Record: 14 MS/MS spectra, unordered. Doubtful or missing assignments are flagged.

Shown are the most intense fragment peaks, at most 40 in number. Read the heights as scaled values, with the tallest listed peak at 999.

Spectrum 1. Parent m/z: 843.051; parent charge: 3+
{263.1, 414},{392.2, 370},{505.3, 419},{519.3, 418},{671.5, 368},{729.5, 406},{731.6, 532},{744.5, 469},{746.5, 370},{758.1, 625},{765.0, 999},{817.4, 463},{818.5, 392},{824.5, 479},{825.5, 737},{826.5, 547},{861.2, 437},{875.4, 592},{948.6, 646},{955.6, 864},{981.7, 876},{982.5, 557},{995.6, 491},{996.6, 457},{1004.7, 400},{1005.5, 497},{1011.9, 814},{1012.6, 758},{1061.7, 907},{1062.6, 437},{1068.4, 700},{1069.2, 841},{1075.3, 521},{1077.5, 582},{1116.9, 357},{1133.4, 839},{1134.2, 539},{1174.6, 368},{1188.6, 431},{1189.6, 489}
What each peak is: -
Call: no confident match
Neutral mass: 2526.131 Da

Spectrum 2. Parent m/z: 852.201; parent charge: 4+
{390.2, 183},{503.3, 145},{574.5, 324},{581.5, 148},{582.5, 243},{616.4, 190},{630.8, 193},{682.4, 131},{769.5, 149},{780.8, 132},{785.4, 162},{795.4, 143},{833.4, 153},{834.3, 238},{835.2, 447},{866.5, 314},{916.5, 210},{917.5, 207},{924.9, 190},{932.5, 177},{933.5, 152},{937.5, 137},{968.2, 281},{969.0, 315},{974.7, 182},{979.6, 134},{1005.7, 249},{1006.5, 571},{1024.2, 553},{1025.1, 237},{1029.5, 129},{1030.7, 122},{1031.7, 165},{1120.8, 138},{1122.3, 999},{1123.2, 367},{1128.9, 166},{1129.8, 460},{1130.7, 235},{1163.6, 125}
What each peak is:
y3 390.2
y4 503.3
y5 616.4
y7 866.5
y8 937.5
y10 1163.6
y10++ 582.5
b18++ 1024.2
b20++ 1122.3
b27+++ 1006.5
b17++ or y26+++ 974.7
Call: LIEEEALKENTQEVHAIVPVP[Oxidation]IASYLLNEK
Confidence: very weak
Neutral mass: 3404.775 Da

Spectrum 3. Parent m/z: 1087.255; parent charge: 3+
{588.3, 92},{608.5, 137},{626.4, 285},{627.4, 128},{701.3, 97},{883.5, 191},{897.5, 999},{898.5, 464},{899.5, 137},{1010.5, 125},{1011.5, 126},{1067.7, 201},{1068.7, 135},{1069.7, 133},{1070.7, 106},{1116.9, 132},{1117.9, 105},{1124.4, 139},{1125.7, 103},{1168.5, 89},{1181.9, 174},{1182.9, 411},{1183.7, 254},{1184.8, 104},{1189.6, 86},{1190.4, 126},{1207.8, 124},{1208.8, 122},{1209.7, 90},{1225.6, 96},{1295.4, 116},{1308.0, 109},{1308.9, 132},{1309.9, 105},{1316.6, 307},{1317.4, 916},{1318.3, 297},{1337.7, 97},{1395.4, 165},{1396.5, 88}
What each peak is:
y6 588.3
y7 701.3
y9 897.5
y10 1010.5
y11 1067.7
y12 1168.5
y13 1225.6
y27++ 1317.4
b7 626.4
b24++ 1125.7
y14-NH3 1337.7
b7-H2O 608.5
b7 13C 627.4
y9 13C 898.5
y11 13C 1068.7
Call: IVTGVGVPQ[Deamidated]ITAVADAVEALEGTGIPVIADGGIR
Confidence: weak
Other candidates: IVTGVGVPQITAVADAVEALEGTGIPVIADGGIR with an M+1 precursor [very weak]
Neutral mass: 3258.743 Da

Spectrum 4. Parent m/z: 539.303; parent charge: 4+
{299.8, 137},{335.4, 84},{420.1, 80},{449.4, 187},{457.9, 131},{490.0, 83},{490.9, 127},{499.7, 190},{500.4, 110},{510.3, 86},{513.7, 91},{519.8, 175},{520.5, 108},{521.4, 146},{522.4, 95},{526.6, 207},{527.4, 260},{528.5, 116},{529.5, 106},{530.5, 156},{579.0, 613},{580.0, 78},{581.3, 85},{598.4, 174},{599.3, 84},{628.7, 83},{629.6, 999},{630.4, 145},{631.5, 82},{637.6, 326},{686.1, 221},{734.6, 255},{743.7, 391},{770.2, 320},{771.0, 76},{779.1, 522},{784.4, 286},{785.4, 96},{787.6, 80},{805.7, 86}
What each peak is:
y11++ 579.0
y12++ 629.6
y13++ 686.1
y13+++ 457.9
y14++ 743.7
y15++ 779.1
b5 527.4
b6 598.4
b8 784.4
b10++ 499.7
y15-H2O++ 770.2
b5-NH3 510.3
b6-NH3 581.3
b5 13C 528.5
b6 13C 599.3
b8 13C 785.4
Call: LLDNAAADLTAISGQ[Deamidated]KPLITK
Confidence: moderate
Neutral mass: 2153.183 Da

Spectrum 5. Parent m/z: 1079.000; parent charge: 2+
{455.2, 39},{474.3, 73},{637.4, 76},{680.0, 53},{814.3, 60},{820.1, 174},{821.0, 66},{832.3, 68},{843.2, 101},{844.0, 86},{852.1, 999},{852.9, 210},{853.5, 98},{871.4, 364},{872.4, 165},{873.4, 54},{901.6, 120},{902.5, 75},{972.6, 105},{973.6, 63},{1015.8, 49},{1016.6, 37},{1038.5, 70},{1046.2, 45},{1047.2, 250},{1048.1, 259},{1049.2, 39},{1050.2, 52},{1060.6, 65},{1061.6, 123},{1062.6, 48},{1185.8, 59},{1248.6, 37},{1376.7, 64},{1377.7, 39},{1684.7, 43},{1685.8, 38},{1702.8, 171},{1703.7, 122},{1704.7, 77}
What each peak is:
y4 474.3
y5 637.4
y7 871.4
y8 972.6
y10 1248.6
y11 1376.7
y14 1702.8
y14++ 852.1
y15++ 901.6
b4 455.2
y7-H2O 853.5
y14-H2O 1684.7
y14-H2O++ 843.2
b9-H2O 1038.5
y7 13C 872.4
y8 13C 973.6
y11 13C 1377.7
y14 13C 1703.7
Call: C[Pyro-carbamidomethyl]VIVPNDQM[Oxidation]ETPHYSVLR
Confidence: weak
Neutral mass: 2155.985 Da

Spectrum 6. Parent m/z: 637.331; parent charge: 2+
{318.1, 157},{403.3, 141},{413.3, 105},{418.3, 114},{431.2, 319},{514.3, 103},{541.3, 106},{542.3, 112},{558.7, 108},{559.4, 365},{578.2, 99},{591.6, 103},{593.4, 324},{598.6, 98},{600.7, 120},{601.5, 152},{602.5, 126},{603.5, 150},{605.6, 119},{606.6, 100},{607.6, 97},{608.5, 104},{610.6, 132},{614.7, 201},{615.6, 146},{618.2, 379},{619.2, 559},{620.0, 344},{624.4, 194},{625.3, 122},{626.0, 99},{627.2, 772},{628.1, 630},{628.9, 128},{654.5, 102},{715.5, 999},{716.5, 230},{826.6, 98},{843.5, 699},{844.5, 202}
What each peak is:
y4 418.3
y7 715.5
y8 843.5
b3 318.1
b4 431.2
b5 559.4
y8-NH3 826.6
b5-H2O 541.3
b5-NH3 542.3
a4 403.3
b4-H2O or y8-H2O++ 413.3
y7 13C 716.5
y8 13C 844.5
Call: N[Deamidated]SDIQPTVASLK
Confidence: moderate
Neutral mass: 1272.647 Da

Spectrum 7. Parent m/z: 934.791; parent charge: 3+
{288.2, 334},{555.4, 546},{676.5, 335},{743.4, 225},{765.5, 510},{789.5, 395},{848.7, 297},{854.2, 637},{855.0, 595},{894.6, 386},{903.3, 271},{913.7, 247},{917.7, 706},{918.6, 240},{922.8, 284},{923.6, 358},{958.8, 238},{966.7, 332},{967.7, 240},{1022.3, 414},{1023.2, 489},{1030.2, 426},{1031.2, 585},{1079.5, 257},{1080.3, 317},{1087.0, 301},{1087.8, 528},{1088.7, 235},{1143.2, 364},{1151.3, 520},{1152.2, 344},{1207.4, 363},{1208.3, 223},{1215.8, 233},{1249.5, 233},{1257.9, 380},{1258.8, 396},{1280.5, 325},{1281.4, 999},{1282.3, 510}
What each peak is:
y2 288.2
y7 922.8
y14++ 894.6
y15++ 958.8
y16++ 1023.2
y17++ 1079.5
y19++ 1207.4
y20++ 1281.4
b20++ 1257.9
y20-H2O+++ 848.7
b20-H2O++ or b20-NH3++ 1249.5
Call: LQM[Oxidation]QQLQQ[Deamidated]NNIVYFDLDKYDIR
Confidence: very weak
Other candidates: LQM[Oxidation]QQLQ[Deamidated]QNNIVYFDLDKYDIR [very weak]; LQM[Oxidation]QQLQQNN[Deamidated]IVYFDLDKYDIR [very weak]; LQM[Oxidation]QQLQQN[Deamidated]NIVYFDLDKYDIR [very weak]
Neutral mass: 2801.351 Da

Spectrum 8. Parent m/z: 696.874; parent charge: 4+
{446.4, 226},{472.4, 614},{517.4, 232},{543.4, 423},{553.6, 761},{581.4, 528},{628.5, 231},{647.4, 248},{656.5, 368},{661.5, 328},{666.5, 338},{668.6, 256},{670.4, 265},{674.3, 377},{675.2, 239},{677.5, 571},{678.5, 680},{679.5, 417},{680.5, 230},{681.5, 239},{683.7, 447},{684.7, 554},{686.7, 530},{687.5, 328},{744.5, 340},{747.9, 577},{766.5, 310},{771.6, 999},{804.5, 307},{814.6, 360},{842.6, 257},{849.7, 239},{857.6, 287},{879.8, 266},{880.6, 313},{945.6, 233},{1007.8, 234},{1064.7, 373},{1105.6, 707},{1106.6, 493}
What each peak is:
y4 472.4
y5 543.4
y6 656.5
y15++ 766.5
b15++ 814.6
b20++ 1007.8
Call: SLNIAASDNRPLYVIASDGGLLAEPVK with an M+1 precursor
Confidence: strong
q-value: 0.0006 | Neutral mass: 2783.467 Da (M+1 peak)

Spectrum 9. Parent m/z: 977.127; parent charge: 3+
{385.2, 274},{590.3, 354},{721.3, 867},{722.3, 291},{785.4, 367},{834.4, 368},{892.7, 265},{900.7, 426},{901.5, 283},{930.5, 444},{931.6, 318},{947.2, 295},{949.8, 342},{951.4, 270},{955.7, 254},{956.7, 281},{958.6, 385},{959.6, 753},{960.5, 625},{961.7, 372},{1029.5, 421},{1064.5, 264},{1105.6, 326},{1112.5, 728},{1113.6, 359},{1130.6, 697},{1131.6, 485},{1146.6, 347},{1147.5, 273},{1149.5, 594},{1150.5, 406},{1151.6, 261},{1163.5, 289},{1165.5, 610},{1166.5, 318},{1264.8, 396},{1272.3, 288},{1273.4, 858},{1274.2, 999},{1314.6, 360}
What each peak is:
y5 590.3
y6 721.3
y7 834.4
y10 1149.5
y17++ 949.8
y23++ 1272.3
b4 385.2
b9 930.5
b11 1130.6
y6 13C 722.3
b9 13C 931.6
b11 13C 1131.6
y10 13C 1150.5
Call: VTAIPSDFVTVASTETC[Carbamidomethyl]PFAIMANEEK with an M+1 precursor
Confidence: moderate
Other candidates: VTAIPSDFVTVASTETC[Carbamidomethyl]PFAIMAN[Deamidated]EEK [very weak]
Neutral mass: 2928.359 Da (M+1 peak)

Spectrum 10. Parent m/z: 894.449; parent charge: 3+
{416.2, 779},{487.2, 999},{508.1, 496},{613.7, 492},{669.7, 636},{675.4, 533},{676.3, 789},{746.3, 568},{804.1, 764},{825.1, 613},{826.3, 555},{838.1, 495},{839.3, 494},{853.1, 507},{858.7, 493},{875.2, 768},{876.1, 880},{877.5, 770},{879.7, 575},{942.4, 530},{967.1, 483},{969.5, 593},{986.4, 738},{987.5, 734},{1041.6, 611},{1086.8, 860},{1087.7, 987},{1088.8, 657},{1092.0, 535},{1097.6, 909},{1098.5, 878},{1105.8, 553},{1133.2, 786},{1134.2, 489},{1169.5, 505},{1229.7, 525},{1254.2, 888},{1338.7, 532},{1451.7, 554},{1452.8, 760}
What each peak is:
y3 416.2
y4 487.2
y8 986.4
y11 1229.7
y16++ 877.5
y19++ 1041.6
y20++ 1105.8
b11 1338.7
b11++ 669.7
b12 1451.7
b19++ 1097.6
b20++ 1133.2
Call: YC[Carbamidomethyl]M[Oxidation]QLSQIQGLIGSVEEQLAQLR with an M+1 precursor
Confidence: strong
Neutral mass: 2680.325 Da (M+1 peak)

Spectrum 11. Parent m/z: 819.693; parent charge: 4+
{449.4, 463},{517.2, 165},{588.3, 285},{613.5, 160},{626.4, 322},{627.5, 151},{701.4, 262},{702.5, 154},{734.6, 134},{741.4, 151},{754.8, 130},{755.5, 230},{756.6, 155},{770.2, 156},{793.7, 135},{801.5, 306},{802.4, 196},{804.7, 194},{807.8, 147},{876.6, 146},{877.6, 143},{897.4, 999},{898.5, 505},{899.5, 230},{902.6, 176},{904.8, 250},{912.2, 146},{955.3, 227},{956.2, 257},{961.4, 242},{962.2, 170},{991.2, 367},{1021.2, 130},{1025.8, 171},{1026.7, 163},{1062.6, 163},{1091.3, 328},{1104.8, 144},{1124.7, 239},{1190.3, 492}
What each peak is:
y5 517.2
y6 588.3
y7 701.4
y9 897.4
y9++ 449.4
y13++ 613.5
y15++ 734.6
b7 626.4
b25++ 1190.3
b24-H2O++ 1124.7
b7 13C 627.5
y7 13C 702.5
y9 13C 898.5
Call: IVTGVGVPQ[Deamidated]ITAVSDAVEALEGTGIPVIADGGIR
Confidence: weak
Neutral mass: 3274.743 Da

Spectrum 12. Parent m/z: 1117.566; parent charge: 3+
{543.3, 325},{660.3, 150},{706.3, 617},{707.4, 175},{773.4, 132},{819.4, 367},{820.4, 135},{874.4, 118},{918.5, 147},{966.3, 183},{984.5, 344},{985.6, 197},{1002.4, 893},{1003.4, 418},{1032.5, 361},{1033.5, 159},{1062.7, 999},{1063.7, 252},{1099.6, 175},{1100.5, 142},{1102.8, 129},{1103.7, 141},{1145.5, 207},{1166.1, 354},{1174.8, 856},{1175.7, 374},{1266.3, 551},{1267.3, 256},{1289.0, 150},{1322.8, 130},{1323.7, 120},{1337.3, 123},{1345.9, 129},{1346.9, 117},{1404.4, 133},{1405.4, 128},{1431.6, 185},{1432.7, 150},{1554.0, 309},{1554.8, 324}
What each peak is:
y6 543.3
y7 706.3
y8 819.4
y9 918.5
y10 1032.5
y11 1145.5
y14 1431.6
y23++ 1174.8
y25++ 1289.0
y26++ 1345.9
b6 660.3
b7 773.4
b8 874.4
b9 1002.4
b10 1099.6
b21++ 1102.8
b24++ 1266.3
b25++ 1322.8
b26++ 1404.4
b30++ 1554.0
b9-H2O 984.5
y7 13C 707.4
y8 13C 820.4
b9-H2O 13C 985.6
b9 13C 1003.4
y10 13C 1033.5
b10 13C 1100.5
Call: WTSTAIITQPDAAQVATYTNALNVLYGGNAPK with an M+1 precursor
Confidence: strong
Neutral mass: 3349.676 Da (M+1 peak)

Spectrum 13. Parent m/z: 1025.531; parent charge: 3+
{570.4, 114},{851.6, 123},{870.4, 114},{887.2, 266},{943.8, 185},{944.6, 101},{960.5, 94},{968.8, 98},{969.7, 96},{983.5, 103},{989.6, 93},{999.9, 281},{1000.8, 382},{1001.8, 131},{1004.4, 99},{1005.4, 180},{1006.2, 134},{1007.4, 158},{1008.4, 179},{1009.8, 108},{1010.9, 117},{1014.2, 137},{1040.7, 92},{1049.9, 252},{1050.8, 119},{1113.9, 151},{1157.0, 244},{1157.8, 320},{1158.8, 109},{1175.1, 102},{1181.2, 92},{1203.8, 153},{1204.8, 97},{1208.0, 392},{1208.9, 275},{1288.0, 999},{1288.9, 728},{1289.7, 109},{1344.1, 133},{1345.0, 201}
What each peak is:
y6 570.4
y8 870.4
y10 1040.7
y11 1203.8
y16++ 851.6
y17++ 887.2
y18++ 943.8
y19++ 999.9
y20++ 1049.9
y22++ 1157.8
y23++ 1208.0
y24++ 1288.0
y25++ 1345.0
y11 13C 1204.8
Call: ANSNIC[Carbamidomethyl]TSQ[Deamidated]VLLANIASLYAVYHGPVGLK
Confidence: very weak
Other candidates: AN[Deamidated]SNIC[Carbamidomethyl]TSQVLLANIASLYAVYHGPVGLK [very weak]; ANSN[Deamidated]IC[Carbamidomethyl]TSQVLLANIASLYAVYHGPVGLK [very weak]; ANSNIC[Carbamidomethyl]TSQVLLAN[Deamidated]IASLYAVYHGPVGLK [very weak]
Neutral mass: 3073.571 Da

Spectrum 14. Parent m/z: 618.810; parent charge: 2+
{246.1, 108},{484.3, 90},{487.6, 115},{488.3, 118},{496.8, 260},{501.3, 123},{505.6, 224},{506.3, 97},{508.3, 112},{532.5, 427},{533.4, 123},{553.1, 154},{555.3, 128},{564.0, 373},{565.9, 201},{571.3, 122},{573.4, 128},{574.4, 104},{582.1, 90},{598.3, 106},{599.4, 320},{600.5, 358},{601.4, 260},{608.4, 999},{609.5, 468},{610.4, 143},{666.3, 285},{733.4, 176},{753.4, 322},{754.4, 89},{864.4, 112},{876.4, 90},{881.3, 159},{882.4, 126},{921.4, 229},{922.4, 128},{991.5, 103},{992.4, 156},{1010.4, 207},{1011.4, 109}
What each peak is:
y2 246.1
y4 508.3
y6 666.3
y7 753.4
y8 882.4
y9 1010.4
b4 484.3
b5 571.3
b8 876.4
b9 991.5
y8-H2O 864.4
y9-H2O 992.4
y7 13C 754.4
y9 13C 1011.4
Call: LLQQ[Deamidated]SGTFDAR
Confidence: weak
Other candidates: LLQ[Deamidated]QSGTFDAR [weak]
Neutral mass: 1235.605 Da

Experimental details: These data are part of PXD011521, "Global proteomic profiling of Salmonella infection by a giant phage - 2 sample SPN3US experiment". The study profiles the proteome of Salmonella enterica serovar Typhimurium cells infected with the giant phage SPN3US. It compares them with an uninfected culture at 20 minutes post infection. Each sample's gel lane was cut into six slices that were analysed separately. The digest was prepared with trypsin. The data come from LTQ Orbitrap Velos. Fragments were measured at unit resolution, so match them within 0.5 m/z.